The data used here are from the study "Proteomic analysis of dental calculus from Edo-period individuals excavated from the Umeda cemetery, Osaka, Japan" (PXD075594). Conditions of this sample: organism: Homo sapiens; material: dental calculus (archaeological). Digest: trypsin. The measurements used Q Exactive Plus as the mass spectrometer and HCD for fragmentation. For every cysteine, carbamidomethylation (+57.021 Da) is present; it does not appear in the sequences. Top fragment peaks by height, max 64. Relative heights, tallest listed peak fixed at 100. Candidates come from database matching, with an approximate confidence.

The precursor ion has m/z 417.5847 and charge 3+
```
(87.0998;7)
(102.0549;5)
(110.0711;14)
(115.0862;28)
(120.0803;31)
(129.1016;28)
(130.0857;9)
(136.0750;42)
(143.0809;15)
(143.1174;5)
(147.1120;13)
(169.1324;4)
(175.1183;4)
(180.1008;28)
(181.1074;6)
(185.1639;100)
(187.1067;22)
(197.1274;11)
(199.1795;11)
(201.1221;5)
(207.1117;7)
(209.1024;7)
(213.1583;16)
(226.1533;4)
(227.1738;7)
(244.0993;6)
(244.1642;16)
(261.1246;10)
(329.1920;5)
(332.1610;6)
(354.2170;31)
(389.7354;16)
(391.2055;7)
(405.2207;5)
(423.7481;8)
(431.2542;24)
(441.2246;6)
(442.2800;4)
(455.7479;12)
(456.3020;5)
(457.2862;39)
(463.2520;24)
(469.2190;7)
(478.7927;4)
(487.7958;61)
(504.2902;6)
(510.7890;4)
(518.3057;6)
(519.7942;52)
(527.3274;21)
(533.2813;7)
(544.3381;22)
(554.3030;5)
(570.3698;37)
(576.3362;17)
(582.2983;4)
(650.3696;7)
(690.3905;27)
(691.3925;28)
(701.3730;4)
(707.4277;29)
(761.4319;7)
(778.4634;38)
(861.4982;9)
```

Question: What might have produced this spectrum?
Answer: VILM[Oxidation]AHLGRPK (very strong)

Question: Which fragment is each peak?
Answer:
185.1639 → a2
487.7958 → y9-CH4SO++
519.7942 → y9++
457.2862 → y4
778.4634 → y7
570.3698 → y5
354.2170 → y6++
707.4277 → y6
129.1016 → y1-H2O
431.2542 → y8-CH4SO++
463.2520 → y8++
544.3381 → y10-CH4SO++
576.3362 → y10++
213.1583 → b2
244.1642 → y2
389.7354 → y7++
110.0711 → immonium H
147.1120 → y1
199.1795 → internal IL-CO
261.1246 → internal LM[Oxidation]
130.0857 → y1-NH3
861.4982 → y8-CH4SO
227.1738 → internal IL
209.1024 → internal AH
761.4319 → y7-NH3
469.2190 → internal LM[Oxidation]AH
181.1074 → internal AH-CO
332.1610 → internal LM[Oxidation]A
504.2902 → b9++
226.1533 → y2-H2O

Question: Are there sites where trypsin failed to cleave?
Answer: Zero missed sites.

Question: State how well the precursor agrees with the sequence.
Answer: The error is -0.5 ppm, given a calculated m/z of 417.5849.